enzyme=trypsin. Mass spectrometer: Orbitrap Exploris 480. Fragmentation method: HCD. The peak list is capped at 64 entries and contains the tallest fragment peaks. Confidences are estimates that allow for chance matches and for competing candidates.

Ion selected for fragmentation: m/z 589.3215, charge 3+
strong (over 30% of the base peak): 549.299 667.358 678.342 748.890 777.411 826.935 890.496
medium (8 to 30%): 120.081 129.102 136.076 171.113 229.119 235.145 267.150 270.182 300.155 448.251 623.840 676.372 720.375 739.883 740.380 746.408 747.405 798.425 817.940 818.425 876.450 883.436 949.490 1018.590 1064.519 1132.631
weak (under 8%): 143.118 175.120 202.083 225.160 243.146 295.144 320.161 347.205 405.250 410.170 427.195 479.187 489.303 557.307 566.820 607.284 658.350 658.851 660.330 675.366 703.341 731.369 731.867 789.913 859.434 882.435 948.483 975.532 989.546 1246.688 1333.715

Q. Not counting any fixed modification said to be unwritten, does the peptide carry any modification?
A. The answer is no.

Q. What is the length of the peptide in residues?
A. 16 residues.

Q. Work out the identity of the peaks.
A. imm. Y (136.076), a2 (143.118), b2 (171.113), y1 (175.120), int SN (202.083), int VE (229.119), int NK (243.146), b3 (270.182), int GVY (320.161), y3 (347.205), y4 (448.251), int YSNN (479.187), y5 (549.299), y10++ (566.820), y11++ (623.840), y12-H2O++ (658.350), y12-NH3++ (658.851), y6-H2O (660.330), y12++ (667.358), y6 (678.342), y13-H2O++ (739.883), y13-NH3++ (740.380), y13++ (748.890), y7 (777.411), y14-NH3++ (789.913), y14++ (798.425), y15-NH3++ (818.425), y15++ (826.935), b8-NH3 (859.434), y8 (890.496), b9 (989.546), y9 (1018.590), y10 (1132.631), y11 (1246.688), y12 (1333.715)

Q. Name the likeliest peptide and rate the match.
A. IGVYSNNKLVETTTAR
Conf.: 99%

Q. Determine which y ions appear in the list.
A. y1, y3, y4, y5, y6, y7, y8, y9, y10, y11, y12, y13, y14 and y15.

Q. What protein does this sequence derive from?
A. Cytochrome c oxidase accessory protein CcoG (Celly_2053, F0REA0, Cellulophaga lytica), residues 448 to 463.

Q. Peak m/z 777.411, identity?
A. m/z 777.411 corresponds to y7, i.e. the last 7 residues (VETTTAR), charge 1+.

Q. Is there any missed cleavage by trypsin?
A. It contains 1, located after K8.